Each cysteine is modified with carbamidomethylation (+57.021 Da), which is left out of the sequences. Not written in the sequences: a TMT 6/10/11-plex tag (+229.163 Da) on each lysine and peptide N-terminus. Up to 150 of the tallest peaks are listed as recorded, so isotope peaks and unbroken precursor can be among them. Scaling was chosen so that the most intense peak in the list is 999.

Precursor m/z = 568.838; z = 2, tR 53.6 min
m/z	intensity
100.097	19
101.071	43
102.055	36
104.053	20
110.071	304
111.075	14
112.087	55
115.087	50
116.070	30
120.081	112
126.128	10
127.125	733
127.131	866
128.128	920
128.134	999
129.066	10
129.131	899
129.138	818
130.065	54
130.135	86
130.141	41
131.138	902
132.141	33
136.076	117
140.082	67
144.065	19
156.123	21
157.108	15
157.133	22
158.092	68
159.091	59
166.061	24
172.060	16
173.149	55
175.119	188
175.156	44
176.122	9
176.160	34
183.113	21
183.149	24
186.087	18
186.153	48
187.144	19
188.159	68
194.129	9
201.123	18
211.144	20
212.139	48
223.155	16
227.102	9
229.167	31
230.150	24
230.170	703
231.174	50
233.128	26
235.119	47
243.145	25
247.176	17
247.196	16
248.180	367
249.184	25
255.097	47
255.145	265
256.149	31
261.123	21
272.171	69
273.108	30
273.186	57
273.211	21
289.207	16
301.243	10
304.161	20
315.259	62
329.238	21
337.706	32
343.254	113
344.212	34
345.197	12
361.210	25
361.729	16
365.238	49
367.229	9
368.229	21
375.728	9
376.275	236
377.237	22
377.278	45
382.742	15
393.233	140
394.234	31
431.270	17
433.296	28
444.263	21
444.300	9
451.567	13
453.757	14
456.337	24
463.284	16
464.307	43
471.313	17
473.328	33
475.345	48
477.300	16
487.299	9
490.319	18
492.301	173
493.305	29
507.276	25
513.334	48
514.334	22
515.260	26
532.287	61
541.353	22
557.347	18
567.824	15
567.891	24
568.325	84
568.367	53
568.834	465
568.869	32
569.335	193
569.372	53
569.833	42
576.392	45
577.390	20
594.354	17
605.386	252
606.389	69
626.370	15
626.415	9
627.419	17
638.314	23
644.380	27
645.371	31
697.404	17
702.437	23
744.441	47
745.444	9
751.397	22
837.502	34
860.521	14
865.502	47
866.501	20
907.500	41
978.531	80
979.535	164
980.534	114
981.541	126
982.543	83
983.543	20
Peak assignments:
mz,ion
175.119,y1
272.171,y2
532.287,y4
645.371,y5
744.441,y6
393.233,b1
492.301,b2
605.386,b3
702.437,b4
865.502,b5
157.108,y1-H2O
158.092,y1-NH3
255.145,y2-NH3
515.260,y4-NH3
365.238,a1
464.307,a2
837.502,a5
568.834,parent 2+
112.087,immonium R-NH3
136.076,immonium Y
230.170,tag ion
126.128,tag reporter
127.125,tag reporter
127.131,tag reporter
128.128,tag reporter
128.134,tag reporter
129.131,tag reporter
129.138,tag reporter
130.135,tag reporter
130.141,tag reporter
131.138,tag reporter
132.141,tag reporter isotope
176.122,y1 isotope
231.174,tag ion isotope
256.149,y2-NH3 isotope
394.234,b1 isotope
493.305,b2 isotope
569.335,parent 2+ isotope
569.833,parent 2+ 2nd isotope
606.389,b3 isotope
745.444,y6 isotope
866.501,b5 isotope
First choice: YVLPYPR
Conf.: very high, 99%
Modified residues: only the fixed ones | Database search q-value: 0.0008 | Order not shown by the fragments: none

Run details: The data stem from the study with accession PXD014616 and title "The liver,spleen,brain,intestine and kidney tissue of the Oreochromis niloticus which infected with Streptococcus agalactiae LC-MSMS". The origin of the sample is Oreochromis niloticus niloticus. Sample details: fraction: 10. Enzymatic digestion was performed using trypsin. Acquired on Q Exactive with HCD.